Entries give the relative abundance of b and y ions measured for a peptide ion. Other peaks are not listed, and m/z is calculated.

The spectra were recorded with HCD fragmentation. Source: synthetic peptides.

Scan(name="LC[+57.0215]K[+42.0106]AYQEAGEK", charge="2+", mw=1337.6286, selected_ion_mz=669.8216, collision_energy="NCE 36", peak_mz=[147.113,274.122,276.155,333.177,404.214,444.228,515.265,533.257,613.280,661.315,824.378,895.416,1065.521,1225.552], intensity=[22,32,8,43,72,29,16,50,10,28,69,100,48,7], assignment=["y1","b2","y2","y3","y4","b3","b4","y5","y10²⁺","y6","y7","y8","y9","y10"])

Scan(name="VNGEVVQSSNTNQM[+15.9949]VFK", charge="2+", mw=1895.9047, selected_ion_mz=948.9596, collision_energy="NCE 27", peak_mz=[147.113,214.119,271.140,294.181,393.250,400.183,499.251,540.285,598.320,650.304,668.344,699.838,726.378,782.387,813.410,842.404,883.434,899.425,997.477,1084.509,1171.541,1299.600,1398.668,1497.737,1683.801], intensity=[7,15,12,21,8,70,52,11,18,7,5,5,13,11,4,7,13,3,16,42,100,79,79,19,3], assignment=["y1","b2","b3","y2","y3","b4","b5","y4","b6","y11²⁺","y5","y12²⁺","b7","y6","b8","y15²⁺","y7","y16²⁺","y8","y9","y10","y11","y12","y13","y15"])

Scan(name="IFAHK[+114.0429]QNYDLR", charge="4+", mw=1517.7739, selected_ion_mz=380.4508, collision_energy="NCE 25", peak_mz=[175.119,235.132,261.160,283.650,288.203,340.672,396.535,403.230,420.214,469.237,525.770,566.293,594.299,629.818,680.336,808.395,839.452], intensity=[15,1,7,7,100,1,1,72,2,26,3,34,11,7,16,4,2], assignment=["y1","b4²⁺","b2","y4²⁺","y2","y5²⁺","y8³⁺","y3","y9³⁺","y10³⁺","y7²⁺","y4","y8²⁺","y9²⁺","y5","y6","b6"])